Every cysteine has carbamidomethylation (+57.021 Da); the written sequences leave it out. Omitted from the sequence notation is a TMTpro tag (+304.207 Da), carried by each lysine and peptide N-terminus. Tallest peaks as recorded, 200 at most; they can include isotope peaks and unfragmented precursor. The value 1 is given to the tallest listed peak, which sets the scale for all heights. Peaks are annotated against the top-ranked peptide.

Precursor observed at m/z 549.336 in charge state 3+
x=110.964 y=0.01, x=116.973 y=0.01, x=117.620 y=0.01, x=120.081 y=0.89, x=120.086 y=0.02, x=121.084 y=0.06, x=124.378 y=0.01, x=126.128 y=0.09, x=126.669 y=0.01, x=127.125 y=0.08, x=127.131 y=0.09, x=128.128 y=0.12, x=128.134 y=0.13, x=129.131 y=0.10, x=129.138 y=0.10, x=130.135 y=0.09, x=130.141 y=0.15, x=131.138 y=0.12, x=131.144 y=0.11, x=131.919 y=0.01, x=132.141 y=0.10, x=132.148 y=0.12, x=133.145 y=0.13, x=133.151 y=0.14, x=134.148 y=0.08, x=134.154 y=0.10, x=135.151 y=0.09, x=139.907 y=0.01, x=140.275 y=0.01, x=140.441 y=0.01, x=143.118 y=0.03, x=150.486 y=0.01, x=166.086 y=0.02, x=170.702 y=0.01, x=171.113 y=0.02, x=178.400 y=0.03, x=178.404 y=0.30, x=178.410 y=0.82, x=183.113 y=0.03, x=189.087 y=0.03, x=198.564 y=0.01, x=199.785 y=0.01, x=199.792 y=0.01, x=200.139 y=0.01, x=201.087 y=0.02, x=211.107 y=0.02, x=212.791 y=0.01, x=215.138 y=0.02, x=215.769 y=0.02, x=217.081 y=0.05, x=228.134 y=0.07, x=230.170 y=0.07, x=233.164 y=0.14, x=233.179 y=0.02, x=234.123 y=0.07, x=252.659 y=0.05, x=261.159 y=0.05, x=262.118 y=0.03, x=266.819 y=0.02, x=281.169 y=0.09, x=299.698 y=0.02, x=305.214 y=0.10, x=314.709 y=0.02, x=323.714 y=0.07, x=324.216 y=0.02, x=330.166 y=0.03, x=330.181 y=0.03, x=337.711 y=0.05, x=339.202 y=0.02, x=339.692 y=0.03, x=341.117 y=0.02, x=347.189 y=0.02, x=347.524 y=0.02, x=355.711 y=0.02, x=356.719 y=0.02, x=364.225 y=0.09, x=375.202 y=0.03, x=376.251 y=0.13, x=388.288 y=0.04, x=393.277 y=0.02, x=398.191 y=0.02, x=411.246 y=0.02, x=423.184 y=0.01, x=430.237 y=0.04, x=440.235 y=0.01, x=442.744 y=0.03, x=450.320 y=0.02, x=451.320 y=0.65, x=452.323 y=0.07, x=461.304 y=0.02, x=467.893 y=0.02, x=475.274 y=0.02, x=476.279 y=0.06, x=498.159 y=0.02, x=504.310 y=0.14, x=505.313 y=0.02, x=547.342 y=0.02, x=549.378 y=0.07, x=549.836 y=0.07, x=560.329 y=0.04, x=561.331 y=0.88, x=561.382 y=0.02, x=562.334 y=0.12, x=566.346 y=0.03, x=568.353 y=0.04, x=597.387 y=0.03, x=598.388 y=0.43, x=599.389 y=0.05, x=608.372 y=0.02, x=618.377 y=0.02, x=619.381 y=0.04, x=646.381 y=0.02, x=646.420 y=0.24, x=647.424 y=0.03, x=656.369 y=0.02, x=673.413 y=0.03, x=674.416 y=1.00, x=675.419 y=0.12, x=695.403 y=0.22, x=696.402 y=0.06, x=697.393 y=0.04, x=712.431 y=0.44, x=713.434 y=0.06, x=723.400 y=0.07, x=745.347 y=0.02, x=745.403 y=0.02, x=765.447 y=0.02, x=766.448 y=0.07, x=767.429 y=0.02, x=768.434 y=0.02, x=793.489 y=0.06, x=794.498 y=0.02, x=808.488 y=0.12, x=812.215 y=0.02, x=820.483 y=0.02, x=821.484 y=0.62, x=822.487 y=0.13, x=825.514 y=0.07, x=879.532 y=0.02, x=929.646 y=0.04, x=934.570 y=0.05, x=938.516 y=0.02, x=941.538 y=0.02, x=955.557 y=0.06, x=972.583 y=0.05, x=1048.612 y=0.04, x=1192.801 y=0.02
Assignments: 120.081: imm. F | 121.084: imm. F 13C | 126.128: reporter ion | 127.125: reporter ion | 127.131: reporter ion | 128.128: reporter ion | 128.134: reporter ion | 129.131: reporter ion | 129.138: reporter ion | 130.135: reporter ion | 130.141: reporter ion | 131.138: reporter ion | 131.144: reporter ion | 132.141: reporter ion | 132.148: reporter ion | 133.145: reporter ion | 133.151: reporter ion | 134.148: reporter ion | 134.154: reporter ion | 135.151: reporter ion | 143.118: GI-CO internal | 171.113: GI internal | 200.139: LN-CO internal | 228.134: LN internal | 233.164: IF-CO internal | 234.123: NF-CO internal | 261.159: IF internal | 262.118: NF internal | 299.698: y2 2+ | 305.214: intact tag | 356.719: y3 2+ | 375.202: FLN internal | 376.251: b1 | 451.320: y1 | 452.323: y1 13C | 504.310: b2 | 505.313: b2 13C | 561.331: b3 | 562.334: b3 13C | 598.388: y2 | 599.389: y2 13C | 646.420: a4 | 647.424: a4 13C | 674.416: b4 | 675.419: b4 13C | 695.403: y3-NH3 | 696.402: y3-NH3 13C | 712.431: y3 | 713.434: y3 13C | 793.489: a5 | 794.498: a5 13C | 808.488: y4-NH3 | 821.484: b5 | 822.487: b5 13C | 825.514: y4 | 934.570: b6 | 955.557: y5-NH3 | 972.583: y5 | 1048.612: b7
Possible peptides:
1. AQGIFLNFK (secure, 99%)
PTMs: only the fixed ones
Chemical formula: C66[13C]14H126N14[15N]4O18
Bonds covered: 8 of 8
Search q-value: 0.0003
Protein: Glycine--tRNA ligase (GARS1, P41250)
Protein positions: 301-309
Species: Homo sapiens
Neutral mass: 1644.986 Da
Specificity: one end was not made by the enzyme

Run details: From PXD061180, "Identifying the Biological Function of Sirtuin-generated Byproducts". Organism of origin: Homo sapiens. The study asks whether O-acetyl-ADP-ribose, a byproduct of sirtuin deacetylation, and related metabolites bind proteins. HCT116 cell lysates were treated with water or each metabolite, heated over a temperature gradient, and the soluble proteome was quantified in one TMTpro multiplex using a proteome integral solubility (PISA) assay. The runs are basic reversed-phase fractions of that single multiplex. The sample: strain: HCT116; material: cell lysate; extract: soluble fraction after 48-58 °C heat gradient; multiplexed treatments: water control, O-acetyl-ADP-ribose, ADP-ribose, nicotinamide, NAD, AMP (1 mM each). Peptides were produced with trypsin as the protease. Instrument: Orbitrap Fusion Lumos, HCD.